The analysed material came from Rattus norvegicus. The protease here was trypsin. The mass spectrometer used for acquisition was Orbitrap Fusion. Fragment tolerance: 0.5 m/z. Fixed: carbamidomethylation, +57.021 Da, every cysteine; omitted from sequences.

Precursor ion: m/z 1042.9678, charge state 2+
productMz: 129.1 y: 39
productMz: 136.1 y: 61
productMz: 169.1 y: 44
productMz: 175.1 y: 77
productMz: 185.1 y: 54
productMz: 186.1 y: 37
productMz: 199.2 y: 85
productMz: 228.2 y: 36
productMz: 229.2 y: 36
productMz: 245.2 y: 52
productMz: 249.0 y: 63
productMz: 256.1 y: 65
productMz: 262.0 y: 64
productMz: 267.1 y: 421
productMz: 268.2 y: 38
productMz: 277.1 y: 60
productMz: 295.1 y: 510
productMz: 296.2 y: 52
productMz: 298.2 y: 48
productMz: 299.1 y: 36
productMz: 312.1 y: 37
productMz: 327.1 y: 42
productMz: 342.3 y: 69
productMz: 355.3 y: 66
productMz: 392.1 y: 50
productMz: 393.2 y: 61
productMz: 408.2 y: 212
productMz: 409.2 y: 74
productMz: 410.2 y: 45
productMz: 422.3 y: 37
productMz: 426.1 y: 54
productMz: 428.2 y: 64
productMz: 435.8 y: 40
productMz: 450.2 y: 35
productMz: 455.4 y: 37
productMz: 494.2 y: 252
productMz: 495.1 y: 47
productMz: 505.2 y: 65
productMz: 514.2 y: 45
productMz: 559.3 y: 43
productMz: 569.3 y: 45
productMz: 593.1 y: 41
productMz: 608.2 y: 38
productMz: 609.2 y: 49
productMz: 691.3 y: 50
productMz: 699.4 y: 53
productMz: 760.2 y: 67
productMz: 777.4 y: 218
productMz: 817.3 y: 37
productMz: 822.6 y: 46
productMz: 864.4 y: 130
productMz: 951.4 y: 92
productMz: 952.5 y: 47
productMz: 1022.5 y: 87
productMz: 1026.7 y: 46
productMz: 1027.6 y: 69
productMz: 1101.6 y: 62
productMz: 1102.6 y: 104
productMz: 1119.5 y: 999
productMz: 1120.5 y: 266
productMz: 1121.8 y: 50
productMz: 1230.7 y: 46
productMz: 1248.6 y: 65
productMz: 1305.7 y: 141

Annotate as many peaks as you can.
y1 +R (175.1), y2 +S (262.0), y3 +M (393.2), y4 +T (494.2), y5 +D (609.2), y7 +PA (777.4), y8 +S (864.4), y9 +S (951.4), y10 +A (1022.5), y11 +P (1119.5), y12 +E (1248.6), y13 +G (1305.7), b2 +MY (295.1), b3 +L (408.2), y2-NH3 (245.2), y11-H2O (1101.6), y11-NH3 (1102.6), y12-H2O (1230.7), b2-H2O (277.1), a2 (267.1), a5 (608.2), immonium Y (136.1), b3 iso1 (409.2), y4 iso1 (495.1), y9 iso1 (952.5), y11 iso1 (1120.5)

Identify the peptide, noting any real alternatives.
MYLLDGSGEPASSPADTMSR - secure, 99%

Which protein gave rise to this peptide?
ArfGAP with GTPase domain, ankyrin repeat and PH domain 1 (Agap1, A0A8I6AWZ3), residues 242 to 261.

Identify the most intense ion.
The ion observed at m/z 1119.5 is y11. It represents the last 11 residues (PASSPADTMSR), charge 1+.

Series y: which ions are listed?
y1, y2, y3, y4, y5, y7, y8, y9, y10, y11, y12 and y13.